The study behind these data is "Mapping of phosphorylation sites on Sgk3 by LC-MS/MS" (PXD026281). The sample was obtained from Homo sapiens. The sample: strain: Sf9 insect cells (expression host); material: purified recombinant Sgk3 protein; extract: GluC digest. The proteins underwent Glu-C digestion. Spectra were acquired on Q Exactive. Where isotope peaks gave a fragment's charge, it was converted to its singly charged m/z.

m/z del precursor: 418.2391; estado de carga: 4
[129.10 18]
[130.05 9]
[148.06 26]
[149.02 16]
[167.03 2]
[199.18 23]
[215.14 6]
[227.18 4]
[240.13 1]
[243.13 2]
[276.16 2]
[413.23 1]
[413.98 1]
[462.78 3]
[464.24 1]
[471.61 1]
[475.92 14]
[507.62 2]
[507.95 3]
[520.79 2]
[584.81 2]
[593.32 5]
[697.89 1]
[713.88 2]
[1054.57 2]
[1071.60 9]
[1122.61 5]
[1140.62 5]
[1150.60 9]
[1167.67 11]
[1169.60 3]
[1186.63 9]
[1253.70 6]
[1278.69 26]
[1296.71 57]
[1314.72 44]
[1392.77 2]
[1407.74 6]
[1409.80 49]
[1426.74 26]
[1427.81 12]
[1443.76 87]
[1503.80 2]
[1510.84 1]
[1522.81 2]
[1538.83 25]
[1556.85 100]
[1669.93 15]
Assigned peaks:
* 148.06 = y1 +E
* 276.16 = y2 +K
* 1071.60 = y9
* 1186.63 = y10 +D
* 1314.72 = y11 +K
* 1443.76 = y12 +E
* 1556.85 = y13 +L
* 227.18 = b2 +LL
* 130.05 = y1-H2O
* 1054.57 = y9-NH3
* 1169.60 = y10-NH3
* 584.81 = y10-H2O++
* 1296.71 = y11-H2O
* 1426.74 = y12-NH3
* 713.88 = y12-NH3++
* 1538.83 = y13-H2O
* 199.18 = a2
* 413.98 = precursor-NH3++++
* 1669.93 = precursor
* 215.14 = LE-CO internal
* 243.13 = LE internal
Leading candidate: LLEKDRQNRLGAKE [99%]
PTMs: none | Molecular formula: C70H124N24O23 | Calculated mass: 1668.9271 Da | Precursor error: +0.1 ppm | Share of listed intensity explained: 69% | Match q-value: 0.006 | Protein's organism: Homo sapiens